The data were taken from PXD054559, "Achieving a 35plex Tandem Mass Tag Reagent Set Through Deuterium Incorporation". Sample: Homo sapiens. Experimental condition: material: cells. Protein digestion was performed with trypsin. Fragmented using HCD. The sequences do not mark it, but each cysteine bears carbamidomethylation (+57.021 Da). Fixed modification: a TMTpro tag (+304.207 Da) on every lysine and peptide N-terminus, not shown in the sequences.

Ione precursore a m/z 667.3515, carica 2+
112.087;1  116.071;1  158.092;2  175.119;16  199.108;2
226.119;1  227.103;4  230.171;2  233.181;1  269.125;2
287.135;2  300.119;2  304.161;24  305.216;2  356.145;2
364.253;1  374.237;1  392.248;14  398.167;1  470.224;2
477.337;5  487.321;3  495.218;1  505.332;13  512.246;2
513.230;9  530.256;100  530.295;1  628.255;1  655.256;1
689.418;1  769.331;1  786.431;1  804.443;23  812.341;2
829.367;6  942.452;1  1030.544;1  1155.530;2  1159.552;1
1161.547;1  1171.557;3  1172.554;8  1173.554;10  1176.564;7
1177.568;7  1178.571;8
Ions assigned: 530.256 y4 | 304.161 y2 | 804.443 b5 | 175.119 y1 | 392.248 b1 | 505.332 b2 | 513.230 y4-17 | 829.367 y7 | 477.337 a2 | 227.103 internal PE | 487.321 b2-18 | 356.145 internal PEE | 287.135 y2-17 | 158.092 y1-17 | 812.341 y7-17 | 300.119 internal PSD | 199.108 internal PE-28 | 512.246 y4-18 | 305.216 cleaved tag | 942.452 y8 | 112.087 Imm-R-17 | 689.418 b4 | 786.431 b5-18 | 1030.544 b7 | 364.253 a1 | 628.255 y5-17 | 655.256 internal PSDPEE
First choice: SIPSDPEER
Assignment confidence: almost certain
Also possible: none found
PTMs: only the fixed ones | Molecular formula: C50[13C]7H93N13[15N]2O21 | Explained intensity: 80% | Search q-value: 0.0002 | Observed mass: 1332.688 Da | Stretches of unproven order: P3-S4, P6-E7